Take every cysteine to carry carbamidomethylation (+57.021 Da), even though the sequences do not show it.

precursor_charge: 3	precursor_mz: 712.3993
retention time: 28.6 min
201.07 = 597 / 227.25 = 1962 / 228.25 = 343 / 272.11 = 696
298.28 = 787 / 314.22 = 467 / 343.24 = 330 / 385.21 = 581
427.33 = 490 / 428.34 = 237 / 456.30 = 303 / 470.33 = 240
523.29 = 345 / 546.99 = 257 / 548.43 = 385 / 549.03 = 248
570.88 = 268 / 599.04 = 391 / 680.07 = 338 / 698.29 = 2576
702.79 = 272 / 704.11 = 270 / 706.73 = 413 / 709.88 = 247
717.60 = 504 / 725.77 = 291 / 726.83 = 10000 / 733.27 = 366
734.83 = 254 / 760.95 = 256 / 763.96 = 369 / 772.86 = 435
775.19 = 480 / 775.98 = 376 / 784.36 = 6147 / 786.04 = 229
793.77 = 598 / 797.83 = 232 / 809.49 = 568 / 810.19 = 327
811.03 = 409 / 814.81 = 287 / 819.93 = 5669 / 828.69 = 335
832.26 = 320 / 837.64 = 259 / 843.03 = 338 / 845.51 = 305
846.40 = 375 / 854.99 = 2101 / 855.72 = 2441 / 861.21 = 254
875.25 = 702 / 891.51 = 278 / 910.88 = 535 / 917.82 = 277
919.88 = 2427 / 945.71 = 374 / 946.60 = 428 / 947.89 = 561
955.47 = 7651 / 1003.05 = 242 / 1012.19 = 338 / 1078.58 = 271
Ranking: {"IIAEAAN(deam)GPTTPAADRILLAR": "65%"}
Measured neutral mass: 2134.176 Da
Peak identities: b2 227.25, b3 298.28, b4 427.33, y10(2+) 548.43, y11(2+) 599.04, y13(2+) or b15(2+) 698.29, y14(2+) 726.83, y15(2+) 784.36, y16(2+) 819.93, y17(2+) 854.99, y18(2+) 919.88, y19(2+) 955.47

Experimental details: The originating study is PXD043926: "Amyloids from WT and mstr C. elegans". The analysed material came from Caenorhabditis elegans. The sample: strain: N2; genotype: wild type; material: whole worms; time: young adult; extract: amyloid enrichment (water-recovered, NaCl-precipitated insoluble fraction). The protease here was trypsin. The measurements used Orbitrap Fusion Lumos as the mass spectrometer and HCD for fragmentation. Low-resolution MS/MS; allow 0.5 m/z on fragment masses.